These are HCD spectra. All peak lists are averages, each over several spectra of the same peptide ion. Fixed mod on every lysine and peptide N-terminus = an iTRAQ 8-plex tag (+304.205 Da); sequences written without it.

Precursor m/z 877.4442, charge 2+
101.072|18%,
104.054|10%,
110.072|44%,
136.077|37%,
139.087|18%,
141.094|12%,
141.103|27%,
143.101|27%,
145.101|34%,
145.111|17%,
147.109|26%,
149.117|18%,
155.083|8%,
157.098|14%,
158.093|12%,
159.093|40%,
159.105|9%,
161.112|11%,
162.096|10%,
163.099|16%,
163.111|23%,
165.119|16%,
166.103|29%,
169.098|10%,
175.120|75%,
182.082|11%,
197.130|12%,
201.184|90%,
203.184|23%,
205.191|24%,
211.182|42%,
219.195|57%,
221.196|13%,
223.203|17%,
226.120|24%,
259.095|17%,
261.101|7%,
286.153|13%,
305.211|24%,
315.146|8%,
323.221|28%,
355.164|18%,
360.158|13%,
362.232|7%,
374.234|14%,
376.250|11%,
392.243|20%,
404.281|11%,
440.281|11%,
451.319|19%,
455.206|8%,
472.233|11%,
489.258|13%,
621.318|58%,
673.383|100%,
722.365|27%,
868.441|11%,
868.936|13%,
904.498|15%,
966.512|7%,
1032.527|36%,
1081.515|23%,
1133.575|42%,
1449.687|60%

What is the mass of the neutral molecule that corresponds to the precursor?
Computed: 1752.874 Da. Method: (m/z − 1.00728) × 2.

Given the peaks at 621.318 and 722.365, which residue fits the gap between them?
Subtraction gives 101.047, which matches the residue mass of threonine (T) (101.048).

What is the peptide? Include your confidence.
  SNDTPFDALWQR - firm

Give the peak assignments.
673.383: y5, 175.120: y1, 621.318: b3, 1133.575: y9, 159.093: immonium W, 1032.527: y8, 722.365: b4, 305.211: intact tag, 1081.515: b7, 392.243: b1, 101.072: immonium Q, 868.936: parent-NH3^2+, 360.158: int. PFD, 286.153: y2-NH3, 489.258: y3, 158.093: y1-NH3, 868.441: parent-H2O^2+, 472.233: y3-NH3

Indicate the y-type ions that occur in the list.
y1, y3, y5, y8 and y9.

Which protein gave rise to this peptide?
Hydrogenase-1 operon protein HyaE (hyaE, P19931), residues 2 to 13.

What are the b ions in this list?
b1, b3, b4 and b7.

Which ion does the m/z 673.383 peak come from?
m/z 673.383 represents y5, namely the last 5 residues (ALWQR), charge 1+.